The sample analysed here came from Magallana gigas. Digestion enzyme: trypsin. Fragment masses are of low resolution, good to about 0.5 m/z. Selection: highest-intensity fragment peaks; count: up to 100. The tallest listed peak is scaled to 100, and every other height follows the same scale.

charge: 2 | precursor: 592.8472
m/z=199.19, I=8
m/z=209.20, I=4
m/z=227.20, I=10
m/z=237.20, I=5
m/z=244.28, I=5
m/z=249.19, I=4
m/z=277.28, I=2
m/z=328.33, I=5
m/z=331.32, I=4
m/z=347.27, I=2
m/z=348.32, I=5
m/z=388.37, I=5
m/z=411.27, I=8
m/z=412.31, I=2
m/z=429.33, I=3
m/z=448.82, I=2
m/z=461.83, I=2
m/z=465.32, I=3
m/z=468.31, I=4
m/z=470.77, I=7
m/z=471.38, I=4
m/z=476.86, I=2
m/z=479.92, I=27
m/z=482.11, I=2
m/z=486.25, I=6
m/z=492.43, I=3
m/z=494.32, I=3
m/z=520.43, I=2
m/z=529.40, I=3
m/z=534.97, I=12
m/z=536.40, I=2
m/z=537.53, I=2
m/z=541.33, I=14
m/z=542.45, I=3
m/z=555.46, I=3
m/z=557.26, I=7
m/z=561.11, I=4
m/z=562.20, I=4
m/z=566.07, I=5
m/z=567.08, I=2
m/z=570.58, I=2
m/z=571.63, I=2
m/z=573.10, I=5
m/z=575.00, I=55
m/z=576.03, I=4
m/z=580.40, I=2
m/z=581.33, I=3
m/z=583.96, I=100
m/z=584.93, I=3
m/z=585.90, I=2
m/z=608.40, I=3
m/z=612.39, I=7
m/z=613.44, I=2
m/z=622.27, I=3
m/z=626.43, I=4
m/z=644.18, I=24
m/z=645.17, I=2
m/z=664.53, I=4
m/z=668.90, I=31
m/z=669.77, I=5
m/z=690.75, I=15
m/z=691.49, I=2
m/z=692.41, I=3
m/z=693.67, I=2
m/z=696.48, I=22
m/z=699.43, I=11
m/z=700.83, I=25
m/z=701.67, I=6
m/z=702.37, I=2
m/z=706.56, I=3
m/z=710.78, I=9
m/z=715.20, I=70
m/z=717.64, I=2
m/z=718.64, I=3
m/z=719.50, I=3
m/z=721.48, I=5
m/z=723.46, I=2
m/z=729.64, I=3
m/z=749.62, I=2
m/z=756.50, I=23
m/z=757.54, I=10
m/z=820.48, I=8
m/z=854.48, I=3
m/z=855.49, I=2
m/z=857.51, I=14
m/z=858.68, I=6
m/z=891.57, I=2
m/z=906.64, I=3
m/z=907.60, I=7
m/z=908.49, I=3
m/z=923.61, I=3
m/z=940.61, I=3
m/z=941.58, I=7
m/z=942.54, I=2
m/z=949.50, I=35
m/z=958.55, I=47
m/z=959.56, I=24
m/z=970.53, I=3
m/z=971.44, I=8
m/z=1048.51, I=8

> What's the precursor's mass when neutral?
Result 1183.680 Da; calc: (m/z − 1.00728) × 2.

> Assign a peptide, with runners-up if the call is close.
LITTGSAPLSPK
Match confidence: 99%

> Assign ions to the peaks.
244.28  y2+
331.32  y3+
541.33  y5+
612.39  y6+
699.43  y7+
756.50  y8+
857.51  y9+
958.55  y10+
479.92  y10++
227.20  b2+
328.33  b3+
429.33  b4+
486.25  b5+
854.48  b9+
941.58  b10+
940.61  y10-H2O+
209.20  b2-H2O+
411.27  b4-H2O+
468.31  b5-H2O+
626.43  b7-H2O+
723.46  b8-H2O+
923.61  b10-H2O+
199.19  a2+
583.96  parent-H2O++
542.45  y5+ M+1
613.44  y6+ M+1
757.54  y8+ M+1
855.49  b9+ M+1
858.68  y9+ M+1
942.54  b10+ M+1
959.56  y10+ M+1